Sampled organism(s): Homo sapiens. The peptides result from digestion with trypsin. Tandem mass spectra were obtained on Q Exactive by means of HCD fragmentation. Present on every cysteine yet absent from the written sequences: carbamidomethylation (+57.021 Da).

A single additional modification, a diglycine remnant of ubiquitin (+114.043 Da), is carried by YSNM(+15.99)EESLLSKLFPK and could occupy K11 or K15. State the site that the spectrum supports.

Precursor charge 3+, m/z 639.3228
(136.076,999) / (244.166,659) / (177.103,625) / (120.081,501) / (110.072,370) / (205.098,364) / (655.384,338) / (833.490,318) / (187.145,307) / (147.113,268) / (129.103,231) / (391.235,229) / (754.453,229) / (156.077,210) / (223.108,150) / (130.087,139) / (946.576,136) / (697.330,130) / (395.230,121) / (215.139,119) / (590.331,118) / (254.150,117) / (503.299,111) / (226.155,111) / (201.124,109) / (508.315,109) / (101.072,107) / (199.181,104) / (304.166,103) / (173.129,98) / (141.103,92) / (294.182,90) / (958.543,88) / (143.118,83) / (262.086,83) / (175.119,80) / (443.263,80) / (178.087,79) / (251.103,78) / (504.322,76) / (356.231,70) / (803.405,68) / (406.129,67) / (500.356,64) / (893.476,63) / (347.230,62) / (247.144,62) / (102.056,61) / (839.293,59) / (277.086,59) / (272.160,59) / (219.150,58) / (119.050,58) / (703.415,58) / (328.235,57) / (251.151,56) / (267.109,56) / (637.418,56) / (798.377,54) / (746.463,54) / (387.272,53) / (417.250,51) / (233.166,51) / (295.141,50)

Take y1 at 147.113, y2 at 244.166 and y3 at 391.235: this evidence fits K11 and not K15. The modification resides on K11; written in full, YSNM(+15.99)EESLLSK(+114.04)LFPK.

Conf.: firm
Annotation:
- 102.056: immonium E
- 120.081: immonium F
- 129.103: y1-H2O
- 130.087: y1-NH3
- 136.076: immonium Y
- 147.113: y1
- 223.108: a2
- 226.155: y2-H2O
- 244.166: y2
- 251.103: b2
- 391.235: y3
- 406.129: int. M(+15.99)EE
- 417.250: y6++
- 443.263: int. LSK(+114.04)
- 503.299: int. K(+114.04)LF
- 504.322: y4
- 590.331: int. SK(+114.04)LF
- 746.463: y5
- 833.490: y6
- 839.293: b7-H2O
- 946.576: y7